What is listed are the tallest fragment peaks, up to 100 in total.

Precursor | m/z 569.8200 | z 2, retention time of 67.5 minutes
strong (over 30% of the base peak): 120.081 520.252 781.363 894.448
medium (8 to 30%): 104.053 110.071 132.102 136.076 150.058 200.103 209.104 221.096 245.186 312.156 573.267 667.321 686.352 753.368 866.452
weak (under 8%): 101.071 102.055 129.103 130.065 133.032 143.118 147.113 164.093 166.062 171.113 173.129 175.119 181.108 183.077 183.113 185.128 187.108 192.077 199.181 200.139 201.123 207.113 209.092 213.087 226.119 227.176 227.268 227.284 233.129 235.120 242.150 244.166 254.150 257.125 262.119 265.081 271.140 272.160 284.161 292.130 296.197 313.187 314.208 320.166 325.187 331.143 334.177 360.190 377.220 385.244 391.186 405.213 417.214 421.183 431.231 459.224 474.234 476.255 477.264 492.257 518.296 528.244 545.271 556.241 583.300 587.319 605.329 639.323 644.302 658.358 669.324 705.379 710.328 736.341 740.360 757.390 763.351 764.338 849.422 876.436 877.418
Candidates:
- AHPDVFNILL - 0.99
PTMs: none; Formula: C54H83N13O14; Theoretical neutral mass: 1137.6182 Da; Intensity explained: 62%; Cleavages seen: 7 of 9; Observed mass: 1137.625 Da; Cleavage: one end was not made by the enzyme
Ion assignments: imm. H at 110.07; imm. F at 120.08; y1 at 132.10; a2 at 181.11; b2 at 209.10; int(PD) at 213.09; y2-H2O at 227.18; int(HP) at 235.12; y2 at 245.19; int(FN) at 262.12; int(PDV) at 312.16; b7²⁺ at 391.19; b4 at 421.18; int(PDVF) at 459.22; a5 at 492.26; b5 at 520.25; int(PDVFN) at 573.27; a6 at 639.32; b6 at 667.32; int(PDVFNI) at 686.35; a7 at 753.37; b7-H2O at 763.35; b7-NH3 at 764.34; b7 at 781.36; a8 at 866.45; b8-H2O at 876.44; b8-NH3 at 877.42; b8 at 894.45

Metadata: Digestion enzyme: trypsin. Dissociation method: HCD.